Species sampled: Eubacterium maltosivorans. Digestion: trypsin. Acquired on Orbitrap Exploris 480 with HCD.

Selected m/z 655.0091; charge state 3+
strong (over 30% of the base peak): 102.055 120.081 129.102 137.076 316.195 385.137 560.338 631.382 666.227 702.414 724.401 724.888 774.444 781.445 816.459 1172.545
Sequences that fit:
  ESDAILREEFAAAGLDKK | 90%
PTMs: none | Calculated monoisotopic mass: 1962.0058 Da | Error: -0.2 ppm | From protein: GMP synthase (glutamine-hydrolyzing) (CPZ25_011430, A0A4V1GM36)
Peak assignments:
102.055 → a1
120.081 → F immonium
129.102 → y1-H2O
316.195 → y6++
385.137 → b4-H2O
560.338 → y5
631.382 → y6
702.414 → y7
724.401 → y13++
816.459 → y15++
1172.545 → b10-H2O